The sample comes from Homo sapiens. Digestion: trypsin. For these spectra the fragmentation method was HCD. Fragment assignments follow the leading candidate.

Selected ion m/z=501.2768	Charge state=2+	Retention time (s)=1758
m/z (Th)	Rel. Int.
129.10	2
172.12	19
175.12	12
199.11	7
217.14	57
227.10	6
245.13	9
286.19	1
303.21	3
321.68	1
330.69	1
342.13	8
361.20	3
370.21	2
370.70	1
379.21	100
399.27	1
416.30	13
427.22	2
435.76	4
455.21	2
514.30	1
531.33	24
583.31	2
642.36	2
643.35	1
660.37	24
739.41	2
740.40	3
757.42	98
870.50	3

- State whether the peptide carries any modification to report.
  Nope.

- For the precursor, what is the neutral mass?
  1000.539 Da, where the mass equals 2 times (m/z − 1.00728).

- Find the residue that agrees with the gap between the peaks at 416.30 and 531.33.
  The interval measures 115.03 and matches aspartate (D), residue mass 115.03.

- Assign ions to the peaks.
  175.12 is y1 | 303.21 is y2 | 416.30 is y3 | 531.33 is y4 | 660.37 is y5 | 330.69 is y5^2+ | 757.42 is y6 | 379.21 is y6^2+ | 870.50 is y7 | 435.76 is y7^2+ | 245.13 is b2 | 286.19 is y2-17 | 399.27 is y3-17 | 514.30 is y4-17 | 642.36 is y5-18 | 643.35 is y5-17 | 321.68 is y5-18^2+ | 739.41 is y6-18 | 740.40 is y6-17 | 370.21 is y6-18^2+ | 370.70 is y6-17^2+ | 217.14 is a2 | 199.11 is internal PE-28 | 227.10 is internal PE | 342.13 is internal PED | 455.21 is internal LPED | 583.31 is internal PEDIK

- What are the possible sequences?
  MLPEDIKR
How sure: 99%